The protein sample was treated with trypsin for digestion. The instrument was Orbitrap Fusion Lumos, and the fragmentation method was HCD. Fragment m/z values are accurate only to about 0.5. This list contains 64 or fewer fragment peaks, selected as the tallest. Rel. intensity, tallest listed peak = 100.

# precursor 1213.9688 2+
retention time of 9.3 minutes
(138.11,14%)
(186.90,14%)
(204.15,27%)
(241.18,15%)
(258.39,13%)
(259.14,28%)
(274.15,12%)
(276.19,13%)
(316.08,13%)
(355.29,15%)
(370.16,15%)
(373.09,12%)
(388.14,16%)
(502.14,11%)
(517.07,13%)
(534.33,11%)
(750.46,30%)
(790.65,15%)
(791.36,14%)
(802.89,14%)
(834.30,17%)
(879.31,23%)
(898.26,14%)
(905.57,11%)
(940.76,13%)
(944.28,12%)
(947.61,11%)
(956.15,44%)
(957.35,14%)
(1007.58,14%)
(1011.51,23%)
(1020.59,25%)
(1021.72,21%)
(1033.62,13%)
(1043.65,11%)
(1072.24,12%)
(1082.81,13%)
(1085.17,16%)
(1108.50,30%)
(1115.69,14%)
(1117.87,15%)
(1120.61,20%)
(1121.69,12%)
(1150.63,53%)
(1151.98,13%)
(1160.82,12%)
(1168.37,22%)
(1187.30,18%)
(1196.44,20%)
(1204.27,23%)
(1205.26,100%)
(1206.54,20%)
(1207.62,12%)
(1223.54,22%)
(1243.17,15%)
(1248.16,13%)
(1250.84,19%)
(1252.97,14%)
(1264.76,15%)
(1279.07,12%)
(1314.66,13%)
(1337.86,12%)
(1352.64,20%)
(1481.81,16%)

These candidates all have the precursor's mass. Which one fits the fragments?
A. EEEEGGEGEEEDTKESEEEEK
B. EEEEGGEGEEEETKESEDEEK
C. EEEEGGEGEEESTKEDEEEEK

Answer: A
The b and y ion matches total 19 for A, 13 for B and 15 for C.

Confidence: confident
Labelled peaks:
precursor-H2O++: 1205.26
y17++: 956.15
y9: 1108.50
y6: 750.46
b2: 259.14
y18++: 1020.59
b11: 1204.27
y7: 879.31
y10: 1223.54
y10-NH3: 1206.54
y11: 1352.64
y14++: 834.30
y19++: 1085.17
b3: 388.14
y12: 1481.81
b3-H2O: 370.16
b2-H2O: 241.18
y8: 1007.58
y2: 276.19
b4: 517.07
y10-NH3 isotope: 1207.62
y4: 534.33